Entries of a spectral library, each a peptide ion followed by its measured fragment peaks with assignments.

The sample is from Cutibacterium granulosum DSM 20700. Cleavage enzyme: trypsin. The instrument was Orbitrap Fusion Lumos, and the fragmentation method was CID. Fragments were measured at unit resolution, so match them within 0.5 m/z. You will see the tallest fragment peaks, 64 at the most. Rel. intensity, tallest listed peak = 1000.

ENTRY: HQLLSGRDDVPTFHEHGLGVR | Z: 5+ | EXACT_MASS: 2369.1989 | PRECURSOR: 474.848
mz 175.08 RelativeIntensity 85 assignment y1, mz 249.10 RelativeIntensity 54 assignment b2-NH3, mz 251.05 RelativeIntensity 57,
mz 266.11 RelativeIntensity 123 assignment b2, mz 299.27 RelativeIntensity 206, mz 331.25 RelativeIntensity 385 assignment y3,
mz 332.20 RelativeIntensity 59, mz 345.28 RelativeIntensity 134, mz 355.82 RelativeIntensity 182,
mz 361.22 RelativeIntensity 65 assignment b3-H2O, mz 379.21 RelativeIntensity 235 assignment b3, mz 411.30 RelativeIntensity 254,
mz 417.42 RelativeIntensity 151 assignment y11+++, mz 420.26 RelativeIntensity 89, mz 442.30 RelativeIntensity 38,
mz 444.34 RelativeIntensity 248 assignment y4, mz 450.37 RelativeIntensity 136 assignment y12+++, mz 452.91 RelativeIntensity 204 assignment y8++,
mz 457.05 RelativeIntensity 72, mz 458.03 RelativeIntensity 54, mz 460.25 RelativeIntensity 560,
mz 461.37 RelativeIntensity 43, mz 463.71 RelativeIntensity 56, mz 465.83 RelativeIntensity 38,
mz 468.08 RelativeIntensity 48, mz 501.34 RelativeIntensity 111 assignment y5, mz 502.41 RelativeIntensity 34 assignment y5 M+1,
mz 511.93 RelativeIntensity 1000 assignment b9++, mz 512.80 RelativeIntensity 93, mz 526.57 RelativeIntensity 165 assignment y9++,
mz 531.13 RelativeIntensity 53, mz 540.37 RelativeIntensity 41, mz 547.58 RelativeIntensity 38,
mz 554.98 RelativeIntensity 36, mz 561.28 RelativeIntensity 411 assignment b10++, mz 561.90 RelativeIntensity 283,
mz 568.11 RelativeIntensity 62, mz 573.36 RelativeIntensity 41, mz 575.80 RelativeIntensity 44,
mz 577.01 RelativeIntensity 135 assignment y10++, mz 577.84 RelativeIntensity 42, mz 580.66 RelativeIntensity 49,
mz 581.73 RelativeIntensity 115, mz 582.44 RelativeIntensity 82, mz 585.38 RelativeIntensity 291,
mz 586.39 RelativeIntensity 52, mz 597.39 RelativeIntensity 329, mz 602.33 RelativeIntensity 35,
mz 607.21 RelativeIntensity 39, mz 616.54 RelativeIntensity 186 assignment y11-H2O++, mz 617.42 RelativeIntensity 55,
mz 618.21 RelativeIntensity 61, mz 621.25 RelativeIntensity 146, mz 624.34 RelativeIntensity 39,
mz 625.56 RelativeIntensity 280 assignment y11++, mz 626.73 RelativeIntensity 53, mz 627.47 RelativeIntensity 51,
mz 637.43 RelativeIntensity 54, mz 643.20 RelativeIntensity 72, mz 651.45 RelativeIntensity 43,
mz 660.71 RelativeIntensity 66, mz 714.38 RelativeIntensity 424, mz 722.46 RelativeIntensity 36,
mz 827.53 RelativeIntensity 240
$$$$
Match confidence: 0.99